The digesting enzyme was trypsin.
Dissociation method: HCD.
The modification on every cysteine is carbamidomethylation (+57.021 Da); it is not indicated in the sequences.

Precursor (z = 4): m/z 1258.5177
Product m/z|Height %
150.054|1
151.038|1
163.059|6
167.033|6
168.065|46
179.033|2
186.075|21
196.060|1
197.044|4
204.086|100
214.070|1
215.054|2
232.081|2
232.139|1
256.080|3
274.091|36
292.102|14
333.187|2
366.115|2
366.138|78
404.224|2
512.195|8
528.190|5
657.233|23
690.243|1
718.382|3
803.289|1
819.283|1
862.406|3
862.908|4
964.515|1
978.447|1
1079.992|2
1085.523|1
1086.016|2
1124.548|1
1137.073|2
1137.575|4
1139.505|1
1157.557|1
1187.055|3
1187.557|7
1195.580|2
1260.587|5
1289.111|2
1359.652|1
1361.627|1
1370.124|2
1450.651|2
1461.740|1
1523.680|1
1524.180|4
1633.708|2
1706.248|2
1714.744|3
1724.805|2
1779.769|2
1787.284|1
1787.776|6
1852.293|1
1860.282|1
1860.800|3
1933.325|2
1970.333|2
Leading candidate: ITPNNNGTYACFVSNLATGR with an N-glycan of about 2861 Da, composition not settled (prob. 90%)
Observed mass: 5030.042 Da
Identified fragments: y2+ +GR (232.139) | y3+ +T (333.187) | y4+ +A (404.224) | y7+ +SNL (718.382) | y9+ +FV (964.515) | y10+ +C (1124.548) | y11+ +A (1195.580) | y18++ (978.447) | HexNAc-2H2O (168.065) | HexNAc-H2O (186.075) | HexNAc (204.086) | NeuAc-H2O (274.091) | NeuAc (292.102) | HexHexNAc (366.138) | Hex2HexNAc (528.190) | HexHexNAcNeuAc (657.233) | Y0++ (1085.523) | Y1++ (1187.055) | Y4++ (1450.651) | Y0++ M+1 (1086.016) | Y1++ M+1 (1187.557)